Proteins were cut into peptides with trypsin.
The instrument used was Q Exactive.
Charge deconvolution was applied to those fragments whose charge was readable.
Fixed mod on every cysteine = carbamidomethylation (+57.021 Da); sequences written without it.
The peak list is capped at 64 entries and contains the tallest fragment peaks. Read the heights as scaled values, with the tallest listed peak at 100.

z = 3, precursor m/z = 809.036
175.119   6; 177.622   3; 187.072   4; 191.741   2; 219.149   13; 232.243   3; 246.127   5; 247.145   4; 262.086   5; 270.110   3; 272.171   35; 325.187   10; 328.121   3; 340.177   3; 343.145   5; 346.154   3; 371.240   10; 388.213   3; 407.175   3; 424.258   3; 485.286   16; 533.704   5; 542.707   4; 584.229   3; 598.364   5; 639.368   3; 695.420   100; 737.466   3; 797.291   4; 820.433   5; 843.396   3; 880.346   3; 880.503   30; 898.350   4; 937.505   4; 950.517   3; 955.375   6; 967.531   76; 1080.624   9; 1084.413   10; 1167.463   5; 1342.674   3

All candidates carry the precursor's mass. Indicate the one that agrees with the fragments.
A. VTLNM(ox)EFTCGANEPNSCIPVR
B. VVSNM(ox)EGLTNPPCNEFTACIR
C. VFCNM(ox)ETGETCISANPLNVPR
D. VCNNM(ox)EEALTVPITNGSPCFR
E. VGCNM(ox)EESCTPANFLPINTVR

C fits best. Matched ions (b and y): 2 for A, 1 for B, 15 for C, 1 for D and 1 for E.

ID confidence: confident, 99%
Matched peaks: 695.42 y6, 967.53 y9, 272.17 y2, 880.50 y8, 485.29 y4, 219.15 a2, 1084.41 b9, 325.19 int(NPL), 371.24 y3, 1080.62 y10, 955.38 b8, 175.12 y1, 262.09 int(NM(ox)), 598.36 y5, 1167.46 b10-H2O, 797.29 b6, 187.07 int(GE), 247.15 b2, 898.35 b7, 950.52 y9-NH3, 407.18 b3, 880.35 b7-H2O, 424.26 int(PLNV)